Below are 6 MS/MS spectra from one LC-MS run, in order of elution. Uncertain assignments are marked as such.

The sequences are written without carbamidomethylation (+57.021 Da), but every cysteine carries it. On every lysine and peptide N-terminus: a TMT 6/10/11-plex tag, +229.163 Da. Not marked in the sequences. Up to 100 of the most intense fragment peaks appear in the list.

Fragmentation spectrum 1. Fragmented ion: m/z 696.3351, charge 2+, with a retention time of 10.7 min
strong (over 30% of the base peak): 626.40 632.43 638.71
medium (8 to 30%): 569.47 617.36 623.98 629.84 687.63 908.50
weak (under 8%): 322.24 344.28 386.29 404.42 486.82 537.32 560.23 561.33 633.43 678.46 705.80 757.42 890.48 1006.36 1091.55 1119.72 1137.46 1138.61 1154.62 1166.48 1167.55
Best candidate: RSQS[Phospho]SSQFR
Probability: 35%
Alternative assignments: RS[Phospho]QSSSQFR, probability 25%; RSQSS[Phospho]SQFR, probability 25%
Protein match: Serine/threonine-protein phosphatase 2A 56 kDa regulatory subunit epsilon isoform (PPP2R5E, Q16537)
Taxon: Homo sapiens
Peak assignments (top candidate):
* 687.63 = precursor-18^2
* 623.98 = y5
* 908.50 = y8-98
* 386.29 = b1
* 537.32 = y4
* 1119.72 = b8-98
* 757.42 = b5-98
* 560.23 = b8-98^2
* 322.24 = y2

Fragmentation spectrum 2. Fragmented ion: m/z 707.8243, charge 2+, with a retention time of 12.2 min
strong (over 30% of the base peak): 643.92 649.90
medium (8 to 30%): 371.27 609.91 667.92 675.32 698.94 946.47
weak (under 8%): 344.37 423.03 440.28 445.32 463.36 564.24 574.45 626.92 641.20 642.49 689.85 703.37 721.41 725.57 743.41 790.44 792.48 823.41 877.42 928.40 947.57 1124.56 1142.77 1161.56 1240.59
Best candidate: NTEESSS[Phospho]PVR
Probability: 98%
Elemental formula: C51[13C]4H93N15[15N]O25P
Calculated monoisotopic mass: 1413.6340 Da
Protein match: Zinc finger CCCH domain-containing protein 13 (ZC3H13, Q5T200)
Taxon: Homo sapiens
Stretches of unproven order: N1-T2, P8-V9
Peak assignments:
* 675.32 = a4
* 946.47 = b7-98
* 698.94 = precursor-18^2
* 371.27 = y3
* 574.45 = b3
* 703.37 = b4
* 790.44 = b5
* 743.41 = y7-98
* 1240.59 = b9
* 823.41 = y7-18
* 877.42 = b6
* 445.32 = b2
* 440.28 = y4-98
* 947.57 = b7-98+i

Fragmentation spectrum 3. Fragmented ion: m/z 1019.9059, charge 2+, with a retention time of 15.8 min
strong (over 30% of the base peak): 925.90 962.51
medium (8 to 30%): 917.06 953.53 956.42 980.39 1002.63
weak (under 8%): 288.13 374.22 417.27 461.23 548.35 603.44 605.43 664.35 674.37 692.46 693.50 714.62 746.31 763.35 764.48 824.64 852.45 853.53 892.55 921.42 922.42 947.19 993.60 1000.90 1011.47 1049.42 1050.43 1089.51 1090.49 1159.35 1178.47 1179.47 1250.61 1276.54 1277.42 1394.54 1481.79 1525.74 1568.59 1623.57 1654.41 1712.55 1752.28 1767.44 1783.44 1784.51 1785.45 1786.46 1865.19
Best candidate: GSSSGSCS[Phospho]QECGEELR
Probability: 80%
Alternative assignments: GSSSGS[Phospho]CSQECGEELR, probability 15%
Protein match: TBC1 domain family member 8 (TBC1D8, O95759)
Taxon: Homo sapiens
Peak assignments (top candidate):
* 1002.63 = y8-18
* 763.35 = y6
* 764.48 = y6+i
* 921.42 = b8-98
* 692.46 = b6
* 417.27 = y3
* 892.55 = y7
* 1178.47 = b10-98
* 288.13 = y2
* 852.45 = b7
* 461.23 = b3
* 1089.51 = y9-98
* 693.50 = b6+i
* 1276.54 = b10
* 1049.42 = b9-98
* 1277.42 = b10+i

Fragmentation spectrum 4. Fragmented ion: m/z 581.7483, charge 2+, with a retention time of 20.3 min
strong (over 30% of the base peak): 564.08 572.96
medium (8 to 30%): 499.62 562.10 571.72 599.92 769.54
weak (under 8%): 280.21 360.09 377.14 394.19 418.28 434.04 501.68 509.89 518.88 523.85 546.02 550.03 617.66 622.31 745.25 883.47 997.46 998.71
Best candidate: GMM[Oxidation]GFNNM[Oxidation]
Probability: 85%
Alternative assignments: GM[Oxidation]MGFNNM[Oxidation], probability 10%
Elemental formula: C44[13C]4H76N11[15N]O15S3
Calculated monoisotopic mass: 1161.4820 Da
Protein match: Signal recognition particle subunit SRP54 (SRP54, P61011)
Taxon: Homo sapiens
Stretches of unproven order: G1-M2, M3-G4
Peak assignments (top candidate):
* 572.96 = precursor-18^2
* 769.54 = b5
* 883.47 = b6
* 997.46 = b7
* 394.19 = y3
* 377.14 = y3-17
* 280.21 = y2
* 418.28 = b2
* 622.31 = b4

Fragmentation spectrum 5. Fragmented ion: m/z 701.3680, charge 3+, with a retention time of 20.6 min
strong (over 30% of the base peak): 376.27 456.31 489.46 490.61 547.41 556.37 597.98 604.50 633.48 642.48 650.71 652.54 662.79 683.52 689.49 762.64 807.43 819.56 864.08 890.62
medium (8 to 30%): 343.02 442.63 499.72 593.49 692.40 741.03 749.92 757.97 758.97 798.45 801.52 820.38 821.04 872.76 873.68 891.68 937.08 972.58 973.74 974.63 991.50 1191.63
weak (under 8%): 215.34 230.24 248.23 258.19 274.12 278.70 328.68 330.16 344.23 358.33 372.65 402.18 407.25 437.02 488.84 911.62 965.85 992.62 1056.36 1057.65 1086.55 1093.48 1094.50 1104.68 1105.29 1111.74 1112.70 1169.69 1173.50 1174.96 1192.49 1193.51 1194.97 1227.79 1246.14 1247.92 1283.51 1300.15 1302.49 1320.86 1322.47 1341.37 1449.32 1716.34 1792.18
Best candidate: RS[Phospho]TQESLTAGGTDLK
Probability: 75%
Alternative assignments: RST[Phospho]QESLTAGGTDLK, probability 20%
Protein match: Leucine-rich repeat-containing protein 41 (LRRC41, Q15345)
Taxon: Homo sapiens
Peak assignments (top candidate):
* 819.56 = y6
* 633.48 = b9-18^2
* 597.98 = b8-18^2
* 489.46 = y2
* 642.48 = b9^2
* 547.41 = b7-18^2
* 556.37 = b7^2
* 376.27 = y1
* 604.50 = y3
* 890.62 = y7
* 456.31 = b5^2
* 807.43 = b13^2
* 762.64 = y5
* 864.08 = b14^2
* 650.71 = b11-98^2
* 991.50 = y8
* 974.63 = y8-17
* 593.49 = b9-98^2
* 801.52 = y6-18
* 741.03 = b12-18^2
* 798.45 = b13-18^2
* 343.02 = b4-98^2
* 499.72 = b6^2
* 749.92 = b12^2
* 820.38 = y6+i
* 891.68 = y7+i
* 1191.63 = y10
* 437.02 = y7-18^2
* 911.62 = b5
* 1104.68 = y9
* 992.62 = y8+i
* 278.70 = b3-98^2
* 407.25 = b5-98^2
* 1094.50 = b7-17
* 1111.74 = b7
* 1112.70 = b7+i
* 1192.49 = y10+i
* 1320.86 = y11

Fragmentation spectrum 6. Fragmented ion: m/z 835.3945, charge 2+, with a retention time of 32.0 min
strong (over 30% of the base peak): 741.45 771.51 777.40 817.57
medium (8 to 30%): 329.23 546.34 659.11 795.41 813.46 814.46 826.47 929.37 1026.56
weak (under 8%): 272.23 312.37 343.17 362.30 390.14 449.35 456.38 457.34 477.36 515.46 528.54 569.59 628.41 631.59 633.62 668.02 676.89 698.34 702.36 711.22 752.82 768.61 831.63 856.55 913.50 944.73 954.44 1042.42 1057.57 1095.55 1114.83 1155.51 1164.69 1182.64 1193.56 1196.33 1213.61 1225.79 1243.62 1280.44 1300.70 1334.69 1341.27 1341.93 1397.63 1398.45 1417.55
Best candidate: CSS[Phospho]LGDLLGEGPR
Probability: 98%
Elemental formula: C63[13C]4H114N18[15N]O26PS
Calculated monoisotopic mass: 1668.7745 Da
Protein match: Pleckstrin homology domain-containing family O member 2 (PLEKHO2, Q8TD55)
Taxon: Homo sapiens
Stretches of unproven order: G9-E10, P12-R13
Peak assignments:
* 741.45 = y7
* 826.47 = precursor-18^2
* 329.23 = y3
* 1026.56 = y10
* 546.34 = b3-98
* 929.37 = b6
* 1095.55 = y11-98
* 515.46 = y5
* 1243.62 = b10-98
* 913.50 = y9
* 390.14 = b1
* 477.36 = b2
* 1182.64 = y12-98
* 628.41 = y6
* 1155.51 = b8
* 1057.57 = b8-98
* 856.55 = y8
* 1300.70 = b11-98
* 1397.63 = b12-98
* 1398.45 = b12-98+i
* 272.23 = y2

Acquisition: Biological source: Homo sapiens. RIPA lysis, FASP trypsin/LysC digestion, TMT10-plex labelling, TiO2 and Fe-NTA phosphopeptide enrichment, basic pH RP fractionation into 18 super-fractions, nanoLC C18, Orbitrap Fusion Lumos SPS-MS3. Conditions of this sample: strain: ALL-5 primary acute lymphoblastic leukemia cells; material: cells (G1 phase, elutriated); health: acute lymphoblastic leukemia; medium: Iscove's Modified Dulbecco's Medium with supplements; extract: phosphopeptide enriched (TiO2 and Fe-NTA). Cleavage enzyme: trypsin. Measured on Orbitrap Fusion Lumos. Fragments were measured at unit resolution, so match them within 0.5 m/z.